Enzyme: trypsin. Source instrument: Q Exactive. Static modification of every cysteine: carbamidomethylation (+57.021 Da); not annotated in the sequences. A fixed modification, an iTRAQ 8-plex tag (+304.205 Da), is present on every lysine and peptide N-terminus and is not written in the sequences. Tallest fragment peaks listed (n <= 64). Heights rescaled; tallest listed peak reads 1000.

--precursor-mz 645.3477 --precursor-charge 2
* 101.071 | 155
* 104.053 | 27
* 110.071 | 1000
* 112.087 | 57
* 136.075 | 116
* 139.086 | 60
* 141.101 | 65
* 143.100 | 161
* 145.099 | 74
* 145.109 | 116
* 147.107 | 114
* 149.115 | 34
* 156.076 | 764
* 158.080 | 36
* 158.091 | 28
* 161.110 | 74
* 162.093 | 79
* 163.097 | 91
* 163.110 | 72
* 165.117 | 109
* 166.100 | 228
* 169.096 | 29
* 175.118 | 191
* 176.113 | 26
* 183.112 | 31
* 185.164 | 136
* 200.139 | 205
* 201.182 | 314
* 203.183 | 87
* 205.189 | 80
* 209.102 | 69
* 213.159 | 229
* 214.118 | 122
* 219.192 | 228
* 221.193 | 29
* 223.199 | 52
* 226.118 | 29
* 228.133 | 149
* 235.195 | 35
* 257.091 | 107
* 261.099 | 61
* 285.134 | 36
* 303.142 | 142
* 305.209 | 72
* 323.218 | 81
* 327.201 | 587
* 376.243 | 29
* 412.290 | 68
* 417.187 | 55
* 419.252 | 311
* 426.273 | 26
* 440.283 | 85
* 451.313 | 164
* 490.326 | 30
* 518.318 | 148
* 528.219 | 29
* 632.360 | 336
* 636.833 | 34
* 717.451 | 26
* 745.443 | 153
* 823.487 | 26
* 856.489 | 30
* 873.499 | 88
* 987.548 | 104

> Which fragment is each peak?
156.08 y1, 303.14 y2, 417.19 y3, 419.25 b1, 518.32 b2, 632.36 b3, 745.44 b4, 873.50 b5, 987.55 b6, 285.13 y2-H2O, 528.22 y4-NH3, 490.33 a2, 717.45 a4, 636.83 precursor-NH3 2+, 327.20 internal-VNI, 101.07 imm Q, 110.07 imm H, 305.21 intact tag

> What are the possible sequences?
1) NVNIQNFH - 0.99

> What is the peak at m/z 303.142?
The peak at m/z 303.142 belongs to y2, i.e. the last 2 residues (FH), charge 1+.

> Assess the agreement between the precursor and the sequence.
Calc. m/z 645.3488, error -1.7 ppm.